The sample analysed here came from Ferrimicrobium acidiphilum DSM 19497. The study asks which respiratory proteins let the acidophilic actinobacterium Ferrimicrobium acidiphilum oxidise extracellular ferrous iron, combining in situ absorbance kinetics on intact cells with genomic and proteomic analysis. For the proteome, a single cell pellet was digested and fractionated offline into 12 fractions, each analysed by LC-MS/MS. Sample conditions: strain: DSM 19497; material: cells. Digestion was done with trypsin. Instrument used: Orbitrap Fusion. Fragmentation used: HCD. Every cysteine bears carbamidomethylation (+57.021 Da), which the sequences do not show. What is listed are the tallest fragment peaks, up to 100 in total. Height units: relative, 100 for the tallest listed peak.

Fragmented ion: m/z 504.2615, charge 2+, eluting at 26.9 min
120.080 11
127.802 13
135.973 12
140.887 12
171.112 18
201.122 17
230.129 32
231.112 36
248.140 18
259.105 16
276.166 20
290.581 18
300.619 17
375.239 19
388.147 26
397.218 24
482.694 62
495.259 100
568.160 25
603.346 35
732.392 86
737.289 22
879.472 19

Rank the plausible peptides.
QFEVEVTR - confident, 99%

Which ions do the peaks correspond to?
y_2 at 276.166 | y_3 at 375.239 | y_5 at 603.346 | y_6 at 732.392 | y_7 at 879.472 | b_2-NH3 at 259.105 | b_3-NH3 at 388.147 | a_2 at 248.140 | prec-H2O 2+ at 495.259 | int(VT) at 201.122 | F immonium at 120.080

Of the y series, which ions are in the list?
y2, y3, y5, y6 and y7.

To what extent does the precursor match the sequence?
With a calculated m/z of 504.2615, the error comes to +0.1 ppm.